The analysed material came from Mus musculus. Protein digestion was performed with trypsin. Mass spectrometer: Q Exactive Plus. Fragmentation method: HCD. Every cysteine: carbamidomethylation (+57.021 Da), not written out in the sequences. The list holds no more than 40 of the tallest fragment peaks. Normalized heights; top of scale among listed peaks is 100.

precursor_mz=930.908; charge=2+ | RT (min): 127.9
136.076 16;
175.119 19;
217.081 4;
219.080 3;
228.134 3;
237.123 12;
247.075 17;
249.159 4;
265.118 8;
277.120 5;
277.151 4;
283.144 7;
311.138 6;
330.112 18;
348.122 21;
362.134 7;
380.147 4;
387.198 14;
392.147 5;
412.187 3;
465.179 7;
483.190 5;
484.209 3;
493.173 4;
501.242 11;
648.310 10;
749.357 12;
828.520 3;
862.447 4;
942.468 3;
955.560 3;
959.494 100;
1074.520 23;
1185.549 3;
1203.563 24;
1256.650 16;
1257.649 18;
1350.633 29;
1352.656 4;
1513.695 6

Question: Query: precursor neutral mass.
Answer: 1859.801 Da, found by subtracting 1.00728 from the m/z and multiplying the difference by 2.

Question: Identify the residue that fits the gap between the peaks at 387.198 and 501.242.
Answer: The residue mass of asparagine (N) is 114.043, which matches the gap of 114.044.

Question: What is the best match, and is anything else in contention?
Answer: MDTYFEDPLTFNPDR (prob. 99%)

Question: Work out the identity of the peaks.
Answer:
136.076 → immonium Y
175.119 → y(1)+
217.081 → int DT
219.080 → a(2)+
237.123 → int TY-CO
247.075 → b(2)+
265.118 → int TY
277.120 → int FE
283.144 → int YF-CO
311.138 → int YF
330.112 → b(3)-H2O+
348.122 → b(3)+
362.134 → int DTY-H2O
380.147 → int DTY
387.198 → y(3)+
392.147 → int FED
412.187 → int TYF
484.209 → y(4)-NH3+
493.173 → b(4)-H2O+
501.242 → y(4)+
648.310 → y(5)+
749.357 → y(6)+
862.447 → y(7)+
942.468 → y(8)-NH3+
959.494 → y(8)+
1074.520 → y(9)+
1185.549 → y(10)-H2O+
1203.563 → y(10)+
1350.633 → y(11)+
1513.695 → y(12)+

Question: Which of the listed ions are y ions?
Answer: y1, y3, y4, y5, y6, y7, y8, y9, y10, y11 and y12.

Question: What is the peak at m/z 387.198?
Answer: For m/z 387.198, the assignment is y(3)+: the last 3 residues (PDR), charge 1+.

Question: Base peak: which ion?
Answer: m/z 959.494 is identified as y(8)+, representing the last 8 residues (PLTFNPDR), charge 1+.

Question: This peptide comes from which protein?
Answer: Cholesterol 24-hydroxylase (Cyp46a1, Q9WVK8), residues 401 to 415.